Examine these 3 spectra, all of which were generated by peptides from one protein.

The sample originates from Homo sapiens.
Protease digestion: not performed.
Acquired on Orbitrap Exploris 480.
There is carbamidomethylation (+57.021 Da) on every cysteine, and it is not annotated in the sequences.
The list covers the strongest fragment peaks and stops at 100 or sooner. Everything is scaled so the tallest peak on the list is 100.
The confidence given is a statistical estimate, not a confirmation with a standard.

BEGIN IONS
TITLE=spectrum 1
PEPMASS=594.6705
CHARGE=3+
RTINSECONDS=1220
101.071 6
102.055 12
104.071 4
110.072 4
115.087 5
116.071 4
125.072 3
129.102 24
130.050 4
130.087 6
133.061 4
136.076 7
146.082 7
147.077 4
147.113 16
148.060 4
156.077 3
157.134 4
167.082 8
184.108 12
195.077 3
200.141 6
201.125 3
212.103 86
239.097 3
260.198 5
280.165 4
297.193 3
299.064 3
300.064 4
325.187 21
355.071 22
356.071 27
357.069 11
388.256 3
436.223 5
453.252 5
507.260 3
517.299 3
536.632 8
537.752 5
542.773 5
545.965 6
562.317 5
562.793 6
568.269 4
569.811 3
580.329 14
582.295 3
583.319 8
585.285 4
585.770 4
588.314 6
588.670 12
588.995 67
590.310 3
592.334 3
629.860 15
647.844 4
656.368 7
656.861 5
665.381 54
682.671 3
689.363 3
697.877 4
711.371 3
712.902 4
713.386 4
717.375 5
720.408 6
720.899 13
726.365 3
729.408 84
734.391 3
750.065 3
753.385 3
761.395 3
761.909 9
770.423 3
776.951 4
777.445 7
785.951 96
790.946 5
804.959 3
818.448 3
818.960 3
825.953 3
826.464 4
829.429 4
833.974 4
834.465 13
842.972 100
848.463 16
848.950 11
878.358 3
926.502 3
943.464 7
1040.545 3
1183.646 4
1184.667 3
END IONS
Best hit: PNIQAVRTQEKEQIK
Reliability: confident
Fragment annotation: 101.07 is imm. Q; 102.06 is imm. E; 129.10 is y1-H2O+; 130.09 is y1-NH3+; 147.11 is y1+; 184.11 is a2+; 195.08 is b2-NH3+; 212.10 is b2+; 260.20 is y2+; 297.19 is a3+; 325.19 is b3+; 388.26 is y3+; 436.22 is b4-NH3+; 453.25 is b4+; 507.26 is b5-NH3+; 517.30 is y4+; 562.32 is y14+++; 580.33 is y9++; 588.67 is parent-H2O+++; 589.00 is parent-NH3+++; 629.86 is y10++; 656.37 is y11-H2O++; 656.86 is y11-NH3++; 665.38 is y11++; 689.36 is b12-NH3++; 697.88 is b12++; 720.41 is y12-H2O++; 720.90 is y12-NH3++; 729.41 is y12++; 753.39 is b13-NH3++; 761.91 is b13++; 776.95 is y13-H2O++; 777.45 is y13-NH3++; 785.95 is y13++; 818.45 is b14++; 833.97 is y14-H2O++; 834.47 is y14-NH3++; 842.97 is y14++

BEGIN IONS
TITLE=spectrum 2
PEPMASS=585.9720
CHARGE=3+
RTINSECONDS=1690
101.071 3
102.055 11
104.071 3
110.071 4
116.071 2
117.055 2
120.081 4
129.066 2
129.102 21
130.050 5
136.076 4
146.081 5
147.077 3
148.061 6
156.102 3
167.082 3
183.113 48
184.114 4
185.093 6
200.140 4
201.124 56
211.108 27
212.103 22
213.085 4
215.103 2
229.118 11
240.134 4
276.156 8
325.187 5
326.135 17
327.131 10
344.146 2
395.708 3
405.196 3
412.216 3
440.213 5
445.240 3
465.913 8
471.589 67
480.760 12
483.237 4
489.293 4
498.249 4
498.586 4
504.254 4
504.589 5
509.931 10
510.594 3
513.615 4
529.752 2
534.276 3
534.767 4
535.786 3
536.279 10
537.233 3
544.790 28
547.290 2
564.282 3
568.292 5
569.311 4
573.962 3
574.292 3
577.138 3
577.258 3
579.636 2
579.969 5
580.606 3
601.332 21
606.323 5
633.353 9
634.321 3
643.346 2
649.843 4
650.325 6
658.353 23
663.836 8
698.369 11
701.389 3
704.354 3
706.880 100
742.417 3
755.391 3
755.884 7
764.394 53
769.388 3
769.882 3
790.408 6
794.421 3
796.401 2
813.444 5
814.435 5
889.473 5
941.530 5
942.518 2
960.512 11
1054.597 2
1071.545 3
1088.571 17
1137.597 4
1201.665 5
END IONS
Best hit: EVDPNIQAVRTQEKE
Reliability: confident
Fragment annotation: 101.07 is imm. Q; 102.06 is a1+; 130.05 is y1-H2O+; 148.06 is y1+; 185.09 is internal DP-CO; 201.12 is a2+; 211.11 is b2-H2O+; 212.10 is internal PN; 213.09 is internal DP; 215.10 is internal VD; 229.12 is b2+; 276.16 is y2+; 325.19 is internal PNI; 326.14 is b3-H2O+; 327.13 is internal DPN; 344.15 is b3+; 395.71 is y6++; 405.20 is y3+; 440.21 is internal DPNI; 445.24 is y7++; 471.59 is y12+++; 480.76 is y8++; 509.93 is y13+++; 535.79 is y9-H2O++; 536.28 is y9-NH3++; 537.23 is b5-H2O+; 544.79 is y9++; 579.97 is parent-H2O+++; 601.33 is y10++; 649.84 is y11-NH3++; 658.35 is y11++; 698.37 is y12-NH3++; 706.88 is y12++; 755.39 is y13-H2O++; 755.88 is y13-NH3++; 764.39 is y13++; 790.41 is y6+; 796.40 is b14-NH3++; 889.47 is y7+; 960.51 is y8+; 1071.55 is y9-NH3+; 1088.57 is y9+; 1201.67 is y10+

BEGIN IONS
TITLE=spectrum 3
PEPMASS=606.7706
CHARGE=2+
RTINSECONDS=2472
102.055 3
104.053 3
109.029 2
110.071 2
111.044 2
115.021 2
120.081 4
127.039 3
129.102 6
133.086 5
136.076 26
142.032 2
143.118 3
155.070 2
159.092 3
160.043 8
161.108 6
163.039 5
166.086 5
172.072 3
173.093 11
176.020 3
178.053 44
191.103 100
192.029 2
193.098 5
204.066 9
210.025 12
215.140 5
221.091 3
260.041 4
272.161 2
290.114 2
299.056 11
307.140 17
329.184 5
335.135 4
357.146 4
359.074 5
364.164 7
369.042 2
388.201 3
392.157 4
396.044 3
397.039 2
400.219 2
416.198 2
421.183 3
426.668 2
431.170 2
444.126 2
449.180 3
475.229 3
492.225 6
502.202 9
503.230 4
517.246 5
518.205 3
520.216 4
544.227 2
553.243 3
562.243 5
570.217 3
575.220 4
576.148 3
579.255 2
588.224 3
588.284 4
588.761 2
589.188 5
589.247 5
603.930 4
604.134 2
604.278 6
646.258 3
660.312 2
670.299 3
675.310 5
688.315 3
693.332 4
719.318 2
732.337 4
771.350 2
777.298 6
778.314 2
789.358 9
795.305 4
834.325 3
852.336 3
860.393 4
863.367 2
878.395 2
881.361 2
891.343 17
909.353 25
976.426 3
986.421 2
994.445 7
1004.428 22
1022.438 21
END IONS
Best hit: GGGYGGASGMGGITA
Reliability: confident
Fragment annotation: 104.05 is imm. M; 136.08 is imm. Y; 172.07 is b3+; 173.09 is y2-H2O+; 191.10 is y2+; 193.10 is internal GY-CO; 215.14 is internal IT; 221.09 is internal GY; 272.16 is internal GIT; 307.14 is a4+; 329.18 is internal GGIT; 335.14 is b4+; 364.16 is a5+; 392.16 is b5+; 400.22 is y5-H2O+; 421.18 is a6+; 431.17 is b6-H2O+; 449.18 is b6+; 492.23 is a7+; 502.20 is b7-H2O+; 520.22 is b7+; 588.28 is y7-H2O+; 646.26 is b9-H2O+; 675.31 is y8-H2O+; 693.33 is y8+; 777.30 is b10-H2O+; 795.31 is b10+; 834.33 is b11-H2O+; 852.34 is b11+; 860.39 is y11-H2O+; 881.36 is a12+; 891.34 is b12-H2O+; 909.35 is b12+; 994.45 is a13+; 1004.43 is b13-H2O+; 1022.44 is b13+

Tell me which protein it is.
Keratin, type II cytoskeletal 8 (KRT8, P05787).

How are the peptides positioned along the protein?
GGGYGGASGMGGITA (51-65), EVDPNIQAVRTQEKE (79-93), PNIQAVRTQEKEQIK (82-96).

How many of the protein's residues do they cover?
Coverage: 33 of 483 residues, 7%.